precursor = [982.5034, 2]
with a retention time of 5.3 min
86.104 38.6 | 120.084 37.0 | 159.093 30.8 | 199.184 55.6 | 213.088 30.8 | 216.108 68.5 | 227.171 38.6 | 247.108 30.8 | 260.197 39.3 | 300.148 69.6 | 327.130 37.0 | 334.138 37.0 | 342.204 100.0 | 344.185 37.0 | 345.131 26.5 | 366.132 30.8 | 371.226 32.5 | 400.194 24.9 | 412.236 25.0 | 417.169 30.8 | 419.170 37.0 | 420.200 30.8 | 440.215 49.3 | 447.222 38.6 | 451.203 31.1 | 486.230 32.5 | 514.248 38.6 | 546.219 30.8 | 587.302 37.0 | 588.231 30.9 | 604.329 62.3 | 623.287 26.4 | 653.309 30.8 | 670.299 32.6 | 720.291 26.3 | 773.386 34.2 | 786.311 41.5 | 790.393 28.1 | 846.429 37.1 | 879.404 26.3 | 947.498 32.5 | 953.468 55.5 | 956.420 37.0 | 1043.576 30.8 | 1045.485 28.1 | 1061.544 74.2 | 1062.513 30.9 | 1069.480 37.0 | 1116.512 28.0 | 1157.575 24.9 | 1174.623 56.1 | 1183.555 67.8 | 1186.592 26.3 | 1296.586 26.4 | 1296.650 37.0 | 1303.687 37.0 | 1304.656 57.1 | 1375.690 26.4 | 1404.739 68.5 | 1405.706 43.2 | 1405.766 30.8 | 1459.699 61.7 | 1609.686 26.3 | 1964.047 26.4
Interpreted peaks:
260.20	y2
604.33	y5
947.50	y8
1061.54	y9
1174.62	y10
1303.69	y11
1404.74	y12
342.20	b3
790.39	b7
371.23	y3-H2O
587.30	y5-NH3
334.14	DAF internal
447.22	LDAF internal
Leading candidate: ILDAFTELNTELNTELK - 99%
Molecular formula: C87H142N20O31; Precursor mass error: -11.6 ppm; Matched intensity: 26%; Observed mass: 1962.992 Da; Order not shown by the fragments: I1-D3, A4-F5, T10-L12, N13-E15, L16-K17

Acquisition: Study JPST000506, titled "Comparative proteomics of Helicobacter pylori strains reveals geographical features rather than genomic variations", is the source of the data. Sample conditions: organism: Helicobacter pylori. Proteins were cut into peptides with trypsin.